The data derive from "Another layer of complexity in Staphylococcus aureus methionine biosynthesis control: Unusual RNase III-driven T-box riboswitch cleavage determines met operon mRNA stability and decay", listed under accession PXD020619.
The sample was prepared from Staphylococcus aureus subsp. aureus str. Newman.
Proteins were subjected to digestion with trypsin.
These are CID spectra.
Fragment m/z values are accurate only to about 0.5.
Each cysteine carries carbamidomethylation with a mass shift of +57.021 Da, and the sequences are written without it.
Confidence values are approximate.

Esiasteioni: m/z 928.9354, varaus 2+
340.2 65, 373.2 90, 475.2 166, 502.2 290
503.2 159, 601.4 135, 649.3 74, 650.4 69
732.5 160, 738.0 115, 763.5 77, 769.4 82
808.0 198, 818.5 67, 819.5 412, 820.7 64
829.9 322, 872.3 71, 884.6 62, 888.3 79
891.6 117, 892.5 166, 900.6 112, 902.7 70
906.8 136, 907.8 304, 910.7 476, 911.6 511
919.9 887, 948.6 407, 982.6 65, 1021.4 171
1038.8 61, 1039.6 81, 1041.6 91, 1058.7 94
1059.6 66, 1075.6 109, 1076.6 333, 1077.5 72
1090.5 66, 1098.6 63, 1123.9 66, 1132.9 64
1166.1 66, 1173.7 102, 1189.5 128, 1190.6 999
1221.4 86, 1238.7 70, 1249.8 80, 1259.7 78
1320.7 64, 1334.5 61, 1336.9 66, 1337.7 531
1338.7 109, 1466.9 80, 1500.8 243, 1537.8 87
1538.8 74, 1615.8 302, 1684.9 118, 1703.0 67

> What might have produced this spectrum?
QLDYFNQESMVEAFK[+8.0142], probability 0.99

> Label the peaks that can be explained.
ion	m/z
b3-NH3	340.2
y3	373.2
b4-H2O or y4	502.2
y5	601.4
b5-H2O	649.3
y6	732.5
b6-H2O	763.5
y7	819.5
y7 M+1	820.7
b7-H2O	891.6
b7-NH3	892.5
p-H2O++	919.9
y8	948.6
b8-NH3	1021.4
y9	1076.6
y9 M+1	1077.5
y10-NH3	1173.7
y10	1190.6
b10-H2O	1238.7
y11-NH3	1320.7
y11	1337.7
y11 M+1	1338.7
y12	1500.8
b13-H2O	1537.8
y13	1615.8
b14-H2O	1684.9

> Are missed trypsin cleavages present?
No missed sites.

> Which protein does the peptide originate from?
Uncharacterized protein (NWMN_0387, A0A0H3K6Z2), residues 50 to 64.